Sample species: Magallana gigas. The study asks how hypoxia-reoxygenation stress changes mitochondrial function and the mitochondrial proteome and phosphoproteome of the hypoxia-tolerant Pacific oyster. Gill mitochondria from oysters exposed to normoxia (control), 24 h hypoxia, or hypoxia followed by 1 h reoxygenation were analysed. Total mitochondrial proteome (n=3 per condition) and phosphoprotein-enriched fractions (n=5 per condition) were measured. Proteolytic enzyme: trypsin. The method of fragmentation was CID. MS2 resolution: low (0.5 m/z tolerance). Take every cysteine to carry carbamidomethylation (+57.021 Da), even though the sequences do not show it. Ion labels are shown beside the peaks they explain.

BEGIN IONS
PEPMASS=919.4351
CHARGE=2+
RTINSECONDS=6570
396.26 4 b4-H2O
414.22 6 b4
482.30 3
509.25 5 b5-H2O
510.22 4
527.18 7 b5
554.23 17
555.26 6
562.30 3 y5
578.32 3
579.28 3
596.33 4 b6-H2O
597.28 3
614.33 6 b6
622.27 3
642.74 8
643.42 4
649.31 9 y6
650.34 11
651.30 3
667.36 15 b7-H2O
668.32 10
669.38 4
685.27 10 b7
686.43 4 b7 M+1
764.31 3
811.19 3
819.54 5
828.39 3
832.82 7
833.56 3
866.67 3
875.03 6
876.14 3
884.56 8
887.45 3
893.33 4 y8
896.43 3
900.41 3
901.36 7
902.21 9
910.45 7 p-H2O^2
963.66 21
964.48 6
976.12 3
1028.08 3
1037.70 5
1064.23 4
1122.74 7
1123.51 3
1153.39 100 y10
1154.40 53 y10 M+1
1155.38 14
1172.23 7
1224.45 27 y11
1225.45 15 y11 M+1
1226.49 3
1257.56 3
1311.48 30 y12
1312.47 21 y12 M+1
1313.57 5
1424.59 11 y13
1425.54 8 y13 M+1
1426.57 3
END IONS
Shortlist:
1) SLNVLSAPYEDSWGSGR	firm
Chemical formula: C80H120N22O28; Order not shown by the fragments: S1-V4, P8-Y9, E10-D11, W13-R17